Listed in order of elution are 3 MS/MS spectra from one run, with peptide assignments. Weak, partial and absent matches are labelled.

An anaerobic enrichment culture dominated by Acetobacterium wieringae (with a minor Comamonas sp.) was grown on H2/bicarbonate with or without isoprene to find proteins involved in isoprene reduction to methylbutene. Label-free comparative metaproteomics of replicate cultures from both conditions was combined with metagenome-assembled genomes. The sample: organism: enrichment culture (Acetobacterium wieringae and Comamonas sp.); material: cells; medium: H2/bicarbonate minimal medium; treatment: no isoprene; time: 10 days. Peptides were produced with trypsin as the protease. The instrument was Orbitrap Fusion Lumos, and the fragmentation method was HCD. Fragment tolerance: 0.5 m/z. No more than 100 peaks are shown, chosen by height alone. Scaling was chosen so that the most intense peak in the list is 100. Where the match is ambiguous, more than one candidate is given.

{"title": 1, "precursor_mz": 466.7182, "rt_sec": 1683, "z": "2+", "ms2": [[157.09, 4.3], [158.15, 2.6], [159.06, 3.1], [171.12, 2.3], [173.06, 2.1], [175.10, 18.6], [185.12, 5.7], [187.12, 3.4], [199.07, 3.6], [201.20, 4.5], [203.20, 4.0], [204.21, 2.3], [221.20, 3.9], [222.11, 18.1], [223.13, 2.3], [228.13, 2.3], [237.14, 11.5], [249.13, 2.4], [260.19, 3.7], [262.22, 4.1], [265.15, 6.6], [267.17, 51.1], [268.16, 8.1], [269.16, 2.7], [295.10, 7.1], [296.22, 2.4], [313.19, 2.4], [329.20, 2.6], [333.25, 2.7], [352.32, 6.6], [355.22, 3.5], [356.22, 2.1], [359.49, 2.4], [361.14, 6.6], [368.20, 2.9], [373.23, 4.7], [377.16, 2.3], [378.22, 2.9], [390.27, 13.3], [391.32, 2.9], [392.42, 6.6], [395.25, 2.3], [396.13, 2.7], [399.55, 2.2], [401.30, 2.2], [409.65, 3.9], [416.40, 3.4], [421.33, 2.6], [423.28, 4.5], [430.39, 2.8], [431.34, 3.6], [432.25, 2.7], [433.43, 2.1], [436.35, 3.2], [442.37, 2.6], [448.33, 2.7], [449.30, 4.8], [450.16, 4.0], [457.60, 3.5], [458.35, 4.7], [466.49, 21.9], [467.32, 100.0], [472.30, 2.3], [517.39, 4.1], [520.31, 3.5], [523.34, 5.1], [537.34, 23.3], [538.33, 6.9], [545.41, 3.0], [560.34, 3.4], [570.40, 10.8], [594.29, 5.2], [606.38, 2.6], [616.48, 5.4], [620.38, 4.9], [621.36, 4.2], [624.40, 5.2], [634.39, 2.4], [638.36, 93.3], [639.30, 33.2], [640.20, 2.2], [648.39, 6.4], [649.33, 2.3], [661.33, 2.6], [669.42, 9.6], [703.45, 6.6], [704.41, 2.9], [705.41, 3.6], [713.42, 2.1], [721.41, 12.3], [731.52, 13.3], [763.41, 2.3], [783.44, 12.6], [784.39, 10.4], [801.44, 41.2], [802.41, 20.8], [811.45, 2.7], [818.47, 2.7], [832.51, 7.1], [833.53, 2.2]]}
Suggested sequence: MYTFQSR - high
Molecular formula: C41H61N11O12S | Precursor error: -0.4 ppm
What each peak is: y1 +R at 175.10, y2 +S at 262.22, y3 +Q at 390.27, y4 +F at 537.34, y5 +T at 638.36, y6 +Y at 801.44, b2 +MY at 295.10, b3 +T at 396.13, y3-NH3 at 373.23, y4-NH3 at 520.31, y5-H2O at 620.38, y6-H2O at 783.44, b3-H2O at 378.22, a2 at 267.17, a3 at 368.20, y3 isotope at 391.32, y4 isotope at 538.33, y5 isotope at 639.30, y6 isotope at 802.41

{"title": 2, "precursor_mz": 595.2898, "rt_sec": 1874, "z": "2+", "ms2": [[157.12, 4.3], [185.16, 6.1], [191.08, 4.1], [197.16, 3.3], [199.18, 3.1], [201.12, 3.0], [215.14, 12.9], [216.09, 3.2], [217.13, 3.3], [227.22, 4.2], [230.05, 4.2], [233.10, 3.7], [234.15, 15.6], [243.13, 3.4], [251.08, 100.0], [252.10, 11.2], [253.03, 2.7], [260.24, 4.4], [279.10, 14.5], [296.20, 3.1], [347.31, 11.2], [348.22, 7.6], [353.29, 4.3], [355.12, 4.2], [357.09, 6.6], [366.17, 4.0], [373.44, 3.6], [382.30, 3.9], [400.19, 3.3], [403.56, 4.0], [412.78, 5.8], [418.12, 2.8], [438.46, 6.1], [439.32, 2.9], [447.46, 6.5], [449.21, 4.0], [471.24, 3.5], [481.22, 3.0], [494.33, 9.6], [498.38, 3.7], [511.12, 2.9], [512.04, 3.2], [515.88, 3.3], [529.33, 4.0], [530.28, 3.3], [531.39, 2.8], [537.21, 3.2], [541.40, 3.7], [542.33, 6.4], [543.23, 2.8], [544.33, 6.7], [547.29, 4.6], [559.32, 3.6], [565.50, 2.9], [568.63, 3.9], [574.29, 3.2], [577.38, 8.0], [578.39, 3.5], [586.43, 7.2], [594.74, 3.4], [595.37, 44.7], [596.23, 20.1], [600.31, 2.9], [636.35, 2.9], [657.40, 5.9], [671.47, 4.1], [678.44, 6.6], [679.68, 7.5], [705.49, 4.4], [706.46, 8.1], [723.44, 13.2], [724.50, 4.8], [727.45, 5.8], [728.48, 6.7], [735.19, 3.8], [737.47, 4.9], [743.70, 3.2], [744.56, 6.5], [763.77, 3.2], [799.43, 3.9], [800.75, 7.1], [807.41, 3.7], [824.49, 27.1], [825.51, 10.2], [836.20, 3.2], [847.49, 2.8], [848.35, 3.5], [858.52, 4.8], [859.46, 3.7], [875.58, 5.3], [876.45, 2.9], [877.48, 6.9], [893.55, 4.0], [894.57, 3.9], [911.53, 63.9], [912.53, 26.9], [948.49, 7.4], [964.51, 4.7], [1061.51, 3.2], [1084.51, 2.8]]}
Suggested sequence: DYSTQTFLSK - high
Molecular formula: C53H80N12O19 | Precursor error: -1.0 ppm
What each peak is: y2 +SK at 234.15, y3 +L at 347.31, y4 +F at 494.33, y6 +QT at 723.44, y7 +T at 824.49, y8 +S at 911.53, b2 +DY at 279.10, b3 +S at 366.17, y2-NH3 at 217.13, y5-H2O at 577.38, y6-H2O at 705.49, y6-NH3 at 706.46, y7-NH3 at 807.41, y8-H2O at 893.55, b4-H2O at 449.21, a2 at 251.08, y6 isotope at 724.50, y7 isotope at 825.51, y8 isotope at 912.53

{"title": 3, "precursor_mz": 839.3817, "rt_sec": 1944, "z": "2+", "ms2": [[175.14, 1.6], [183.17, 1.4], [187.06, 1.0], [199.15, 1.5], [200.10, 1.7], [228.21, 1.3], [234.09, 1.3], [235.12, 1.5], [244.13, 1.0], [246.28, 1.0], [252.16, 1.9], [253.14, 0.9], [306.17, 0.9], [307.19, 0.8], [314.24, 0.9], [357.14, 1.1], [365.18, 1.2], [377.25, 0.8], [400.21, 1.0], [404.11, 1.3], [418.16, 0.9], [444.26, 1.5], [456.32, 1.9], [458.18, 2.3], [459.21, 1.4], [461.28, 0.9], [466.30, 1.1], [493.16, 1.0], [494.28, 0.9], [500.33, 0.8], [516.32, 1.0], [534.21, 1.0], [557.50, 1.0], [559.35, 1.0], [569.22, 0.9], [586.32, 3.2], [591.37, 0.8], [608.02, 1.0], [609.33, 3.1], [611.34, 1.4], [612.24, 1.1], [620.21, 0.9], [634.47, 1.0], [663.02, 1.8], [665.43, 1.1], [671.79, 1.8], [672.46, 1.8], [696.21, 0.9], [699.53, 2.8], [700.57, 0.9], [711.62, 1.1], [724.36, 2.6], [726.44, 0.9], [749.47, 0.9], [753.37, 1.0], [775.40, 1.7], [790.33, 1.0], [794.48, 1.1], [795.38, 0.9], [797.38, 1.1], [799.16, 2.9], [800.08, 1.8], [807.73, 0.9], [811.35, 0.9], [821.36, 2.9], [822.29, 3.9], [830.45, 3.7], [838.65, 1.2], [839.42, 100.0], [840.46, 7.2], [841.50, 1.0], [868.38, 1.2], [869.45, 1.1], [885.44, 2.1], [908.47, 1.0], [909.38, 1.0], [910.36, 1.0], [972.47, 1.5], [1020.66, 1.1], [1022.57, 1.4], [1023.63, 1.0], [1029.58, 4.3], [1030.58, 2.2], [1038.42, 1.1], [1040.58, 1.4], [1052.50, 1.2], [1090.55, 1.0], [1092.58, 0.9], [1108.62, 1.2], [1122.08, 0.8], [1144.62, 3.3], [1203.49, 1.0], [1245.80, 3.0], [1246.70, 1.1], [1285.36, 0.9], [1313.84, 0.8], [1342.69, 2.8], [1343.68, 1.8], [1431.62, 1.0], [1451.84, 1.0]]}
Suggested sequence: not identified